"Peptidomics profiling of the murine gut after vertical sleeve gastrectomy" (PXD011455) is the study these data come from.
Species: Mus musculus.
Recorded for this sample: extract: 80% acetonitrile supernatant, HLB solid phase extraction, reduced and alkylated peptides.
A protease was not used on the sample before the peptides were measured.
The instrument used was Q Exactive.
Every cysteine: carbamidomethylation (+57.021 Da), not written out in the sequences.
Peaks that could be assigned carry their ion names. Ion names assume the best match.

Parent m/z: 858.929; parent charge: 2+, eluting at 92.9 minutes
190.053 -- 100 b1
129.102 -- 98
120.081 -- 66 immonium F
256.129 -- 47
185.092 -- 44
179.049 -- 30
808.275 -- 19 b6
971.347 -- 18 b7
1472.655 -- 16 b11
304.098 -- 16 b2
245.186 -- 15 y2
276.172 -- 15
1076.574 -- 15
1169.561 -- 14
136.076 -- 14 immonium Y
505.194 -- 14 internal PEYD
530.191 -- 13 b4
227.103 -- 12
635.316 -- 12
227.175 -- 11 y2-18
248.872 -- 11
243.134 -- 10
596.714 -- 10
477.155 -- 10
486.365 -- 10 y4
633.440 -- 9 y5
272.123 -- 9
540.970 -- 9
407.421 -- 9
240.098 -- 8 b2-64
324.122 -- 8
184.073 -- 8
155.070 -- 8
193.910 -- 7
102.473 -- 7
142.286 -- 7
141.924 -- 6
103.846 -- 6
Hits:
  [Acetyl]-M[Oxidation]NPEYDYLFKLLL (confident)
Monoisotopic mass: 1715.8480 Da; Share of listed intensity explained: 45%; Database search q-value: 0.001; Residues the ladder does not order: P3-E4, Y5-D6, K10-L11